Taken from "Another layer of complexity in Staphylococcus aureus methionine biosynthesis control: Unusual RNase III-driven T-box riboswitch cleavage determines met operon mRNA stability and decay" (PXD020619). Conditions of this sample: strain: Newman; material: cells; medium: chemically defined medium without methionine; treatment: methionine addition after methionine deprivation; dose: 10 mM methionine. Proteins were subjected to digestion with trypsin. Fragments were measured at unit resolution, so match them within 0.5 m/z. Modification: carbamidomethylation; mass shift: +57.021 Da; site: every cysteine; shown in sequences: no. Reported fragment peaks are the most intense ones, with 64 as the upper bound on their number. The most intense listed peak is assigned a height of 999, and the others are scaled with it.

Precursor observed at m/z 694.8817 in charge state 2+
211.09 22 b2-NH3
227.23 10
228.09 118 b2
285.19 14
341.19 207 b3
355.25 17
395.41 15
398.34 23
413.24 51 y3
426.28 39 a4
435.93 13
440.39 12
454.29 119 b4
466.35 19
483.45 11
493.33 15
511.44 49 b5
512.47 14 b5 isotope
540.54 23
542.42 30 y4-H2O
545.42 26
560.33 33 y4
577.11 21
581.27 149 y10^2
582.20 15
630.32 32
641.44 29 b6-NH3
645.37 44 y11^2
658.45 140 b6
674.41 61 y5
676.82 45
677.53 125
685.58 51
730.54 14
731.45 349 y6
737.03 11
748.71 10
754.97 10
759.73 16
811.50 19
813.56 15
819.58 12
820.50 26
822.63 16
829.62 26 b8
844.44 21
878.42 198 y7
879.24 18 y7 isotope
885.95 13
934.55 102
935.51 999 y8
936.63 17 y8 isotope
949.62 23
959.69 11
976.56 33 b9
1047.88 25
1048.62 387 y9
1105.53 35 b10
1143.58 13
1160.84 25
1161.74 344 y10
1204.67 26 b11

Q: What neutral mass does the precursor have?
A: M = (m/z − 1.00728) × 2 = 1387.749 Da.

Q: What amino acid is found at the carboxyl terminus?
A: Arginine, symbol R.

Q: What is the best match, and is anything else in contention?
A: VQLIGFGNFEVR[+10.0083] (confidence 99%)

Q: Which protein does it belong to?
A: DNA-binding protein HU (hup, Q99U17), residues 42 to 53.

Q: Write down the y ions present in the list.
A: y3, y4, y5, y6, y7, y8, y9, y10 and y11.

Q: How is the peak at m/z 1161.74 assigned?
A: m/z 1161.74 is identified as y10, representing the last 10 residues (LIGFGNFEVR), charge 1+.